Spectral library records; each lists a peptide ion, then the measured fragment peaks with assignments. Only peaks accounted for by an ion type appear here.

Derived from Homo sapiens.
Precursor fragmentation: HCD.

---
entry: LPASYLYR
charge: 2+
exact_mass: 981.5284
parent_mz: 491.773
mzs: [136.076, 141.103, 169.098, 175.119, 183.150, 211.145, 251.104, 256.130, 321.156, 338.183, 426.226, 435.230, 451.268, 614.332, 701.363, 754.390, 772.400, 869.453]
intensities: [8, 24, 24, 19, 17, 13, 4, 8, 4, 6, 13, 92, 12, 18, 82, 4, 100, 46]
label: ["immonium Y", "internal-PA-CO", "internal-PA", "y1", "a2", "b2", "internal-SY", "internal-PAS", "y2-NH3", "y2", "y7-H2O++", "y7++", "y3", "y4", "y5", "y6-H2O", "y6", "y7"]
Estimated confidence: firm, 99%

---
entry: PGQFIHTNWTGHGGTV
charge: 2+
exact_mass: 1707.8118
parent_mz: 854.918
mzs: [101.072, 110.072, 167.094, 195.089, 255.147, 283.142, 315.168, 402.216, 430.211, 470.238, 515.301, 526.269, 527.261, 543.295, 628.308, 652.360, 680.358, 688.832, 717.343, 745.854, 781.404, 787.372, 796.378, 806.386, 814.390, 845.913, 846.413, 895.451, 928.433, 1029.481, 1081.525, 1148.529, 1166.541, 1182.575, 1239.597, 1279.624, 1426.693]
intensities: [21, 73, 12, 18, 13, 100, 14, 36, 88, 34, 26, 11, 36, 31, 27, 11, 33, 21, 24, 23, 12, 21, 25, 17, 15, 55, 68, 12, 19, 35, 14, 20, 76, 11, 26, 23, 11]
label: ["immonium Q", "immonium H", "internal-GH-CO", "internal-GH", "a3", "b3", "y4-H2O", "a4", "b4", "y5", "a5", "b5-NH3", "y6", "b5", "y7", "a6", "b6", "b12++", "b13++", "b14++", "b7", "b15-H2O++", "b15++", "y15++", "y8", "parent-H2O++", "parent-H2O++ M+1", "b8", "y9", "y10", "b9", "y11-H2O", "y11", "b10", "b11", "y12", "y13"]
Estimated confidence: firm, 99%

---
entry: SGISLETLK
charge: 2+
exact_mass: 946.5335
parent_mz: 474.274
mzs: [117.066, 129.102, 130.087, 143.118, 145.061, 147.113, 171.113, 173.129, 201.123, 230.150, 258.145, 260.197, 326.170, 327.166, 330.166, 344.180, 345.178, 361.244, 402.247, 421.751, 431.213, 465.267, 472.276, 490.287, 603.371, 672.391, 690.403, 803.487, 860.508]
intensities: [5, 3, 3, 5, 8, 6, 2, 6, 8, 3, 7, 6, 2, 4, 4, 2, 3, 12, 2, 2, 6, 2, 4, 10, 17, 5, 100, 11, 7]
label: ["a2", "y1-H2O", "y1-NH3", "internal-GI-CO", "b2", "y1", "internal-GI", "internal-IS-CO", "internal-IS", "a3", "b3", "y2", "internal-LET-H2O", "b4-H2O", "internal-SLE", "internal-LET", "b4", "y3", "y7++", "y8-H2O++", "internal-SLET", "parent-H2O++", "y4-H2O", "y4", "y5", "y6-H2O", "y6", "y7", "y8"]
Estimated confidence: firm, 99%

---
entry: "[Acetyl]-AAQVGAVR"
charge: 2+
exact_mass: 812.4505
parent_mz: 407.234
mzs: [72.081, 84.045, 86.060, 101.071, 114.055, 157.097, 158.092, 167.081, 172.108, 175.119, 185.092, 200.102, 200.139, 228.134, 257.160, 274.186, 285.155, 299.171, 313.150, 315.190, 342.194, 345.223, 385.218, 398.226, 402.245, 412.218, 501.313, 612.344, 629.371, 683.380, 700.407]
intensities: [6, 4, 7, 12, 12, 2, 2, 3, 2, 15, 37, 68, 3, 3, 4, 8, 2, 3, 28, 2, 4, 6, 4, 2, 100, 4, 82, 19, 19, 2, 7]
label: ["immonium V", "immonium Q-NH3", "a1", "immonium Q", "b1", "a2", "y1-NH3", "b2-H2O", "internal-AQ-CO", "y1", "b2", "internal-AQ", "internal-QV-CO", "internal-QV", "y2-NH3", "y2", "a3", "internal-AQV", "b3", "y6++", "y7-NH3++", "y3", "y4-NH3", "parent-H2O++", "y4", "b4", "y5", "y6-NH3", "y6", "y7-NH3", "y7"]
Estimated confidence: firm, 99%

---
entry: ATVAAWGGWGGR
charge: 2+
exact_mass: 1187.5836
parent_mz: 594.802
mzs: [155.083, 159.093, 171.114, 173.093, 173.129, 175.120, 201.125, 232.142, 254.152, 272.162, 289.164, 325.189, 343.200, 396.227, 414.236, 532.266, 589.288, 775.367, 846.405, 917.443, 1016.517]
intensities: [51, 12, 11, 17, 12, 12, 10, 11, 49, 20, 8, 13, 20, 24, 8, 21, 96, 100, 77, 69, 16]
label: ["b2-H2O", "immonium W", "internal-VA", "b2", "internal-TV-CO", "y1", "internal-TV", "y2", "b3-H2O", "b3", "y3", "b4-H2O", "b4", "b5-H2O", "b5", "y5", "y6", "y7", "y8", "y9", "y10"]
Estimated confidence: firm, 99%

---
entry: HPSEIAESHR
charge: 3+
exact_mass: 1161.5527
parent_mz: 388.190
mzs: [110.072, 175.119, 200.109, 235.119, 255.625, 296.124, 304.140, 312.178, 314.135, 382.185, 399.210, 427.217, 433.182, 451.192, 510.243, 513.254, 528.251, 536.281, 546.265, 564.276, 599.288, 617.301, 635.310, 712.375, 928.445]
intensities: [82, 63, 26, 82, 17, 11, 13, 23, 12, 13, 100, 11, 33, 79, 24, 14, 91, 11, 30, 44, 90, 11, 14, 16, 24]
label: ["immonium H", "y1", "y3++", "b2", "y4-H2O++", "internal-PSE-H2O", "b3-H2O", "y2", "internal-PSE", "parent-H2O+++", "y3", "internal-PSEI", "b4-H2O", "b4", "y4-H2O", "y9++", "y4", "a5", "b5-H2O", "b5", "y5", "b6-H2O", "b6", "y6", "y8"]
Estimated confidence: firm, 99%